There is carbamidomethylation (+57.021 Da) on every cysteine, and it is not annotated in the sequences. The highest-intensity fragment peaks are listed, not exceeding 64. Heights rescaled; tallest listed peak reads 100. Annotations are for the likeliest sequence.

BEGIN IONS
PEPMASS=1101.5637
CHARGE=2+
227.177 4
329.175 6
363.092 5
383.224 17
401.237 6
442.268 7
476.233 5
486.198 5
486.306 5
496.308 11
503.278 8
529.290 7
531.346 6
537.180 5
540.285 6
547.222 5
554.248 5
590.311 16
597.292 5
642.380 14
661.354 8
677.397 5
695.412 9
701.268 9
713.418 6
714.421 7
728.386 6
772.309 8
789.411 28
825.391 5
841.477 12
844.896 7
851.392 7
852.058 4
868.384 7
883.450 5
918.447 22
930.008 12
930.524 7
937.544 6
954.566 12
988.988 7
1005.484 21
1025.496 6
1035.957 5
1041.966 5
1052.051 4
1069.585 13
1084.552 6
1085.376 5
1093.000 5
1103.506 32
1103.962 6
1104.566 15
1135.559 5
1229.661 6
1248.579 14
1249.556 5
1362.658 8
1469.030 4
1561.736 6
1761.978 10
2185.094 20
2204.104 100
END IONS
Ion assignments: {"227.177": "b2", "383.224": "b4-H2O", "401.237": "b4", "496.308": "b5-H2O", "503.278": "y4", "590.311": "y5", "642.380": "b6", "661.354": "y6", "695.412": "b7-H2O", "713.418": "b7", "789.411": "y7", "841.477": "b8", "844.896": "y15 2+", "918.447": "y8", "937.544": "b9-NH3", "954.566": "b9", "1005.484": "y9", "1069.585": "b10", "1248.579": "y11"}
Peptide call: LISSLQAQLDQSEQASQLDK (0.99)
Calculated mass: 2201.1176 Da; Precursor error: -2.1 ppm; Cleavages seen: 14 of 19; Measured neutral mass: 2201.113 Da; Stretches of unproven order: Q17-K20

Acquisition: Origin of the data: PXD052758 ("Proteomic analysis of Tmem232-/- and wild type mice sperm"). Derived from Mus musculus. Sample conditions: material: sperm from caudal epididymis; time: 8 weeks old; multiplexed genotypes: Tmem232 knockout and wild type. Cleaved with trypsin. Instrument: timsTOF Pro. Fragment peaks have been charge-reduced to 1+ wherever their charge could be determined.